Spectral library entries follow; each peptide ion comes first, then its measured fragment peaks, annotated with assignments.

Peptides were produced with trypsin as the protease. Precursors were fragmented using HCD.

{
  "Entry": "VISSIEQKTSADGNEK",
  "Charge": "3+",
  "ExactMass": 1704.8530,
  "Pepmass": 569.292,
  "mz": [155.118,167.081,173.128,175.071,175.119,185.165,200.103,201.123,213.159,226.082,227.734,227.750,239.150,240.097,240.134,243.134,244.093,255.146,258.108,258.145,264.133,270.145,272.171,276.155,288.155,300.191,311.134,371.192,390.199,401.212,417.198,420.714,447.219,472.251,520.772,530.256,543.251,562.246,563.288,563.620,587.277,594.775,603.784,633.284,643.325,660.325,674.346,703.841,716.319,720.314,729.844,738.353,738.850,747.356,771.401,774.399,803.348,803.897,821.362,844.382,949.457,1078.515,1188.553,1206.558],
  "intensity": [1,2,7,3,2,67,2,4,26,1,16,15,4,2,5,1,1,2,2,3,2,9,10,2,2,2,1,1,2,2,3,15,9,4,9,2,3,4,4,4,5,5,3,4,2,5,4,7,6,6,2,3,6,100,3,1,2,9,11,4,4,2,2,3],
  "ann": ["","","internal-IS-CO","internal-SS","","a2","","internal-IS","b2","internal-NE-H2O","","","","internal-EQ-H2O","","internal-IE","internal-NE","","internal-EQ","y2-H2O","","internal-ISS-H2O","","y2","internal-ISS","b3","","internal-IEQ","y3","","internal-SSIE","","y4","","","y10-H2O^2+","","y5","prec-H2O^3+","prec-NH3^3+","","y11-H2O^2+","y11^2+","y6","","y12^2+","","y13^2+","","y7","","y14-H2O^2+","y14-NH3^2+","y14^2+","","","y8-H2O","y15^2+","y8","","y9","","y11-H2O","y11"]
}
Certainty: very strong